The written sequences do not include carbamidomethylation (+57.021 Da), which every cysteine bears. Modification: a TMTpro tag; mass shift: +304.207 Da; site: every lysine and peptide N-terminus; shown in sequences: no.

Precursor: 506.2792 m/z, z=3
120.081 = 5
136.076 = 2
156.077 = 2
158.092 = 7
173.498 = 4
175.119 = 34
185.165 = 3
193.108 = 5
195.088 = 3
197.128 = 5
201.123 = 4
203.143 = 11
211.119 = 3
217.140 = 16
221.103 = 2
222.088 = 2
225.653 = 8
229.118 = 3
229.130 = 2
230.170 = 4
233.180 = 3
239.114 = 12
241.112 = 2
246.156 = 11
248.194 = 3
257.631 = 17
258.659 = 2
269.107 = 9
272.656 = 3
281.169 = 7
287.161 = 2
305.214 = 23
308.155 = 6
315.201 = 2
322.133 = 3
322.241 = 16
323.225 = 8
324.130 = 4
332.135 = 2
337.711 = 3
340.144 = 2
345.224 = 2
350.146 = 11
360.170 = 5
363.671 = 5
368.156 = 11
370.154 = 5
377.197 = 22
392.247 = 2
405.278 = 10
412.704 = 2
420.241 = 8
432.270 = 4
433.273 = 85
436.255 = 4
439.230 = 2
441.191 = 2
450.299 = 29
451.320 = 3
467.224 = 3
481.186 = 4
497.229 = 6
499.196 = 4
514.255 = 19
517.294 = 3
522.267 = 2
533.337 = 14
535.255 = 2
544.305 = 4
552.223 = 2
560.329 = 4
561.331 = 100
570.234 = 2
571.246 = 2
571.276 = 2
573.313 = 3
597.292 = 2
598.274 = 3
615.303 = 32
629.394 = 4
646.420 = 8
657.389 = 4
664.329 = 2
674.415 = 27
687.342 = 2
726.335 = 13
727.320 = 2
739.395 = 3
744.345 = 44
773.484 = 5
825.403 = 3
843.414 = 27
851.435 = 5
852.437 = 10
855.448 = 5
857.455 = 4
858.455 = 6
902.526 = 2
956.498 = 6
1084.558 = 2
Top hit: QQLVETHMAR
Reliability: very strong
Modifications: only the fixed ones
Precursor error: +0.4 ppm
Explained intensity: 71%
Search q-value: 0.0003
Species: Rattus norvegicus
Peak assignments: 561.331 = b(2), 433.273 = b(1), 744.345 = y(6), 175.119 = y(1), 615.303 = y(5), 843.414 = y(7), 674.415 = b(3), 305.214 = whole tag, 377.197 = y(3), 514.255 = y(4), 257.631 = y(4)(2+), 533.337 = a(2), 726.335 = y(6)-H2O, 239.114 = TH internal, 350.146 = ETH-H2O internal, 368.156 = ETH internal, 246.156 = y(2), 405.278 = a(1), 269.107 = HM internal, 646.420 = a(3), 158.092 = y(1)-NH3, 308.155 = y(5)(2+), 497.229 = y(4)-NH3, 956.498 = y(8), 370.154 = THM internal, 363.671 = y(6)-H2O(2+), 773.484 = b(4), 360.170 = y(3)-NH3, 657.389 = b(3)-NH3, 544.305 = b(2)-NH3, 201.123 = VE-CO internal, 499.196 = ETHM internal, 467.224 = VETH internal, 825.403 = y(7)-H2O, 598.274 = y(5)-NH3, 229.118 = VE internal, 211.119 = TH-CO internal, 727.320 = y(6)-NH3, 340.144 = HMA internal, 229.130 = y(2)-NH3, 441.191 = THMA internal, 902.526 = b(5), 597.292 = y(5)-H2O, 1084.558 = y(9), 241.112 = HM-CO internal, 221.103 = TH-H2O internal

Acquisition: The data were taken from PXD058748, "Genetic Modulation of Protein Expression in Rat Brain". The analysed material came from Rattus norvegicus. Experimental condition: material: whole brain. Digestion: trypsin. These are HCD spectra acquired on Orbitrap Fusion.